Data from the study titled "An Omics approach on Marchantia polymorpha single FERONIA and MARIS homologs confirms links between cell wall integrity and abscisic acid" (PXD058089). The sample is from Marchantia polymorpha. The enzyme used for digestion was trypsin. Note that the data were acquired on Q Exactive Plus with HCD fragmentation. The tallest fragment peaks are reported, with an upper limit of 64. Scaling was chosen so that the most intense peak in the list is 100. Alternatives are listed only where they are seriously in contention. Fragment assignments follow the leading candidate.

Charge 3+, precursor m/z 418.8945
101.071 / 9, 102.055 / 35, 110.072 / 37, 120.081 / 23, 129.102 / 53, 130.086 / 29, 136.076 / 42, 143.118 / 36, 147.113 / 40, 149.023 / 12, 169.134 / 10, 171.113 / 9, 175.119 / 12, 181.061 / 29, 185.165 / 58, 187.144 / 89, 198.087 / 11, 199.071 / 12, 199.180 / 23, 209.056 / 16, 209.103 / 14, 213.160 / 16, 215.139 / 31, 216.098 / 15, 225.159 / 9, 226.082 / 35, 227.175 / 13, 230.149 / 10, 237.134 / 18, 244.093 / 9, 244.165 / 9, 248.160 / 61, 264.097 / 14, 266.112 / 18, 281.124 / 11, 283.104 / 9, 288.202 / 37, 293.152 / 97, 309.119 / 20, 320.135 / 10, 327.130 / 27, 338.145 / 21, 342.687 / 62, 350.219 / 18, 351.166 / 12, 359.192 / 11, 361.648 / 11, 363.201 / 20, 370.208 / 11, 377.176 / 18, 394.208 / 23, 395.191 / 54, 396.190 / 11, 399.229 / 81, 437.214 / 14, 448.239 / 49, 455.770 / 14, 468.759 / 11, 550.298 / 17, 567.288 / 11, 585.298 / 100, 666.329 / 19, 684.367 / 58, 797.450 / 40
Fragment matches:
585.298	y5
293.152	y5++
187.144	int. TI-CO
399.229	y7++
342.687	y6++
248.160	y2
684.367	y6
185.165	int. IV-CO
129.102	y1-H2O
448.239	y4
147.113	y1
797.450	y7
110.072	immonium H
102.055	a1
226.082	b2-H2O
215.139	int. TI
130.086	y1-NH3
327.130	b3-H2O
199.180	int. II-CO
338.145	int. HAE
350.219	int. IVH
237.134	int. VH
213.160	int. IV
216.098	a2
455.770	y8++
209.103	int. HA
437.214	int. VHAE
227.175	int. II
567.288	y5-H2O
359.192	y3-H2O
320.135	int. HAE-H2O
230.149	y2-H2O
244.093	b2
Candidate: ENTIIVHAETK (prob. 0.99)
Modifications: none
Chemical formula: C54H91N15O19
Calculated mass: 1253.6616 Da
Error: +0.1 ppm
Share of listed intensity explained: 68%
Bonds covered: 8 of 10
Taxon: Marchantia polymorpha
Measured neutral mass: 1253.662 Da
Order not fixed by the main ion series: E1-N2, A8-E9